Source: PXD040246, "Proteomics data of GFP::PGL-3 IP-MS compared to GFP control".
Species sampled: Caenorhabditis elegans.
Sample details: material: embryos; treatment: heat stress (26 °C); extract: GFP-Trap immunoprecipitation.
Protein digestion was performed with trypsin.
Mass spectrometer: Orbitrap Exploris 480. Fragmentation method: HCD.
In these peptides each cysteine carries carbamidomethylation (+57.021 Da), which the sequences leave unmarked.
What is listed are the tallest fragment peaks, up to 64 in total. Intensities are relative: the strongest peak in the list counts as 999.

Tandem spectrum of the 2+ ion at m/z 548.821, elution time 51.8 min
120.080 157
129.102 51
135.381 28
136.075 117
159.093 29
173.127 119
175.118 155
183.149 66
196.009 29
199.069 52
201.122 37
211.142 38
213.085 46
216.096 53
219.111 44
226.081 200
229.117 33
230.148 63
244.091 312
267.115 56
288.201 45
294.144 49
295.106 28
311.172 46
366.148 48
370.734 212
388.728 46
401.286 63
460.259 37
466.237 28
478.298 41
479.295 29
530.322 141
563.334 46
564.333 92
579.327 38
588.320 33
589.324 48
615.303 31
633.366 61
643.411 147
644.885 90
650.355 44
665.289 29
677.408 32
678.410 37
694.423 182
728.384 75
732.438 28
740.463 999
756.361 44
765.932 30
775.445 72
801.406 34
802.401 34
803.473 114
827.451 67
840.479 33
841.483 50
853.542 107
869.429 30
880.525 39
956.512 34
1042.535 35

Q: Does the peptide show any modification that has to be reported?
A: No modifications to list.

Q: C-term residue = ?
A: Arginine, symbol R.

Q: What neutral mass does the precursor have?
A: The m/z less the proton mass (1.00728), all multiplied by 2, is 1095.627 Da.

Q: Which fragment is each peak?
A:
175.118,y1
288.201,y2
401.286,y3
530.322,y4
643.411,y5
740.463,y6
370.734,y6++
853.542,y7
244.091,b2
226.081,b2-H2O
216.096,a2
183.149,internal LP-CO
211.142,internal LP

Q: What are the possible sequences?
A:
1. ENLPLELLR: 99%

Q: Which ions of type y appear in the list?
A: y1, y2, y3, y4, y5, y6 and y7.